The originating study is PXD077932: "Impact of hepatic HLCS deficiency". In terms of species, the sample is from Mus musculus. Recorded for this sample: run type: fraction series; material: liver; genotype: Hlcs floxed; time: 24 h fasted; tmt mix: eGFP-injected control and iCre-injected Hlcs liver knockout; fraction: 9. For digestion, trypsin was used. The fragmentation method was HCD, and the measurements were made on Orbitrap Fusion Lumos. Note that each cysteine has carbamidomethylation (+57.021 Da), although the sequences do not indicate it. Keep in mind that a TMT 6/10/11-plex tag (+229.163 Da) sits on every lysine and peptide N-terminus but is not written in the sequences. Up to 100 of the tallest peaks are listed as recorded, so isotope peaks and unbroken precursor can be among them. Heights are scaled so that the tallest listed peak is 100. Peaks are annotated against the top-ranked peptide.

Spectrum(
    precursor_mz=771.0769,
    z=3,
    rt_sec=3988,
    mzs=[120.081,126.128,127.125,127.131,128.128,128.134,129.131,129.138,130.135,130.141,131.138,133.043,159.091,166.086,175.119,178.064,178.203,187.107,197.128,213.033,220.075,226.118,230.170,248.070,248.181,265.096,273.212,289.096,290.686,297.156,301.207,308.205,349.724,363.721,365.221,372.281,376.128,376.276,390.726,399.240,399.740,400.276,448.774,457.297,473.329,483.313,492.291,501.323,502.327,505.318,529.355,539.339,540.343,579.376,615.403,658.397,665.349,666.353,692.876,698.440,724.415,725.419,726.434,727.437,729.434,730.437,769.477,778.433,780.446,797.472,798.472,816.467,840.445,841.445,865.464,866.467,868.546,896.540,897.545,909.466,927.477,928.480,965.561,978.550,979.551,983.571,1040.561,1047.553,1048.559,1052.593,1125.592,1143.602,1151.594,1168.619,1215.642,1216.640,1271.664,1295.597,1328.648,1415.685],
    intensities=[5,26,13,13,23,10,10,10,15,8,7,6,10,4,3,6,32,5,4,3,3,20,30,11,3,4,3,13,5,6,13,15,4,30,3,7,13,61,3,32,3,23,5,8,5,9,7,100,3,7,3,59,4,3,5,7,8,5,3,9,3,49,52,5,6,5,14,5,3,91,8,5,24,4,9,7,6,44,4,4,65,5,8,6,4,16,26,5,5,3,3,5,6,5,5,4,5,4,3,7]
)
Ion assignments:
reporter ion 126.128
reporter ion 127.125
reporter ion 127.131
reporter ion 128.128
reporter ion 128.134
reporter ion 129.131
reporter ion 129.138
reporter ion 130.135
reporter ion 130.141
reporter ion 131.138
immonium C(cam) 133.043
immonium W 159.091
internal VS 187.107
internal SC-CO 220.075
internal PQ 226.118
whole tag 230.170
internal SC 248.070
a1 273.212
internal CQ 289.096
internal PQA 297.156
b1 301.207
a2 372.281
internal SCQ 376.128
y1 376.276
b2 400.276
a3 473.329
b3-H2O 483.313
b3 501.323
b3 13C 502.327
y2 539.339
y2 13C 540.343
a5 698.440
y3 725.419
b5 726.434
b5 13C 727.437
a6 769.477
b6-NH3 780.446
b6 797.472
b6 13C 798.472
y4 840.445
y4 13C 841.445
a7 868.546
b7 896.540
b7 13C 897.545
y5-H2O 909.466
y5 927.477
y5 13C 928.480
b8-H2O 965.561
b8 983.571
y6 1040.561
b9-H2O 1125.592
b9 1143.602
y7-NH3 1151.594
y7 1168.619
b10 1271.664
y8 1328.648
y9 1415.685
Rank 1: AVTPQAVSCQLSDWYK (99%)
Mass error: +0.2 ppm; Bond coverage: 14 of 15; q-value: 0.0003; Residues the ladder does not order: P4-Q5